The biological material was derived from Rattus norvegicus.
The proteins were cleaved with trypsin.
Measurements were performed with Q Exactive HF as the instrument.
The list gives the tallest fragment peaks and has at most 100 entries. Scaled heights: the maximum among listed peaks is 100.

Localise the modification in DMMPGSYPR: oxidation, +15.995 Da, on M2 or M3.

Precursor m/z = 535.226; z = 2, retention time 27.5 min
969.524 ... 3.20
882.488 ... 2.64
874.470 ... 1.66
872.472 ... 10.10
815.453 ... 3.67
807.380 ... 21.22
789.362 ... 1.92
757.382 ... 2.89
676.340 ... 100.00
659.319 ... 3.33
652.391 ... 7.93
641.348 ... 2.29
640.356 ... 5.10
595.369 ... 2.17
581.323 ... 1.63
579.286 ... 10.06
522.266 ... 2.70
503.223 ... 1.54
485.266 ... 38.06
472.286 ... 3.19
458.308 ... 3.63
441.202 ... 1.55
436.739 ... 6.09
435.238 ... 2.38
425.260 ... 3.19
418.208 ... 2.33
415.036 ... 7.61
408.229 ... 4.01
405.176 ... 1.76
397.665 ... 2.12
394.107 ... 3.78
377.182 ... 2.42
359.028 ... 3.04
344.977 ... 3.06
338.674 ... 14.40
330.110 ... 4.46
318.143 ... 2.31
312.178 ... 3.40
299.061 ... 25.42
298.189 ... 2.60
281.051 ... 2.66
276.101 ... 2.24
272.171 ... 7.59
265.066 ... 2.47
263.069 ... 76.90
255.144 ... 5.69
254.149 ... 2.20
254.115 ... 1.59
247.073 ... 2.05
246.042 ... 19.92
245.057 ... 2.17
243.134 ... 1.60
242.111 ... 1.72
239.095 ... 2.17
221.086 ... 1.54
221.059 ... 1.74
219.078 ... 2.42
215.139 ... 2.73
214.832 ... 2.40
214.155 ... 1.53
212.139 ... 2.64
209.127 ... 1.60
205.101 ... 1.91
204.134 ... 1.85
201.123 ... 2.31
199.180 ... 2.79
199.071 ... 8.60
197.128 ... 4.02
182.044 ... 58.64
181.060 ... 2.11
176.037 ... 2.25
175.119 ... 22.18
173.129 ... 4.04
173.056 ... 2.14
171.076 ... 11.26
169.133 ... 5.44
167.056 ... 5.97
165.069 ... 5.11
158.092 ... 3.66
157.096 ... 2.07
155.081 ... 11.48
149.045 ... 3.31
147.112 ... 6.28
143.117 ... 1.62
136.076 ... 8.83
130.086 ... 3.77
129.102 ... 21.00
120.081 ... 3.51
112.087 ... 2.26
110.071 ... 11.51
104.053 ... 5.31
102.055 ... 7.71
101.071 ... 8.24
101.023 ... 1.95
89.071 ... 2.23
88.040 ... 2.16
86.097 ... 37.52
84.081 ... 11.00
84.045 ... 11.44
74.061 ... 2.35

The assignment to M2 agrees with b2 at 263.069 and y7 at 807.380, while the assignment to M3 does not. DM[Oxidation]MPGSYPR, modified at M2.

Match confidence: 99%
Matched peaks:
m/z 88.040: a1
m/z 104.053: imm M
m/z 112.087: imm R-NH3
m/z 136.076: imm Y
m/z 158.092: y1-NH3
m/z 175.119: y1
m/z 199.071: b2-CH4SO
m/z 242.111: int PGS
m/z 245.057: b2-H2O
m/z 255.144: y2-NH3
m/z 263.069: b2
m/z 272.171: y2
m/z 330.110: b3-CH4SO
m/z 338.674: y6++
m/z 394.107: b3
m/z 405.176: int PGSY
m/z 418.208: y3-NH3
m/z 435.238: y3
m/z 503.223: prec-CH4SO++
m/z 522.266: y4
m/z 579.286: y5
m/z 659.319: y6-NH3
m/z 676.340: y6
m/z 789.362: y7-H2O
m/z 807.380: y7